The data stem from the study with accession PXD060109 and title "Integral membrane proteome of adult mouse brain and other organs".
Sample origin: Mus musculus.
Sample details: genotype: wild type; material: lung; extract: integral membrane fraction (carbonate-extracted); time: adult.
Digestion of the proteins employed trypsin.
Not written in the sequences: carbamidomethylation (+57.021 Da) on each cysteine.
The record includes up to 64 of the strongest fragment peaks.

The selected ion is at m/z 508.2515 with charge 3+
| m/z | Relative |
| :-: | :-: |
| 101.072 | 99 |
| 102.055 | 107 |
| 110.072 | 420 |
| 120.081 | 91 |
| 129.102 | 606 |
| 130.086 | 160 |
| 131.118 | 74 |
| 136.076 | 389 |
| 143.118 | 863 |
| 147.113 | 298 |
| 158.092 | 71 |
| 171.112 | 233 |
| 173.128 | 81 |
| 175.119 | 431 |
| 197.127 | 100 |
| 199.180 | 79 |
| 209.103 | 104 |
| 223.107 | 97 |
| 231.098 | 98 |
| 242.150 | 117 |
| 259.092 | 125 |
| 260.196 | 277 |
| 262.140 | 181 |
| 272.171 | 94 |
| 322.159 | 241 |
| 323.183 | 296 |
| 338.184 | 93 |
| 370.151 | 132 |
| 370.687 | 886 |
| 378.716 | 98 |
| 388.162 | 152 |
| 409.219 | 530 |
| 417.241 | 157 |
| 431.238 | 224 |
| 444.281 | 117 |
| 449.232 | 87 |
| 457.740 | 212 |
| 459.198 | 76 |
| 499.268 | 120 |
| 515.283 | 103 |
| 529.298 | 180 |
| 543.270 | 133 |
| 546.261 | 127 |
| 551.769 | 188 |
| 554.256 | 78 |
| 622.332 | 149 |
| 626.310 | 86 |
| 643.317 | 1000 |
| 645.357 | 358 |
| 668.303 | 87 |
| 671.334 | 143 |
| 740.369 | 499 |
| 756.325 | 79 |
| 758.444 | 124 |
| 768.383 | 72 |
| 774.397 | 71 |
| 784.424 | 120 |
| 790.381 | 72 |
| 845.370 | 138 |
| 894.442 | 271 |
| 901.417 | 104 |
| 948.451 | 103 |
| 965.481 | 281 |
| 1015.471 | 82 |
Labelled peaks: 175.119 -> y1, 338.184 -> y2, 409.219 -> y3, 622.332 -> y5, 894.442 -> y8, 965.481 -> y9, 551.769 -> y10 2+, 171.112 -> b2, 901.417 -> b9, 1015.471 -> b10, 158.092 -> y1-NH3, 790.381 -> y7-NH3, 948.451 -> y9-NH3, 668.303 -> y12-NH3 2+, 143.118 -> a2, 370.151 -> int. SYH-H2O, 388.162 -> int. SYH, 459.198 -> int. SYHA, 101.072 -> imm. Q, 110.072 -> imm. H, 136.076 -> imm. Y
Best candidate: AVSYHASGQNVAYR
Certainty: 99%
PTMs: none
Mass error: +0.2 ppm
Explained intensity: 36%
Bonds covered: 9 of 13
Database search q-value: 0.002
From protein: Claudin-18 (Cldn18, P56857)
Location: 211-224
Taxon: Mus musculus
Precursor neutral mass: 1521.733 Da
Order not shown by the fragments: A1-V2, S3-Y4, S7-Q9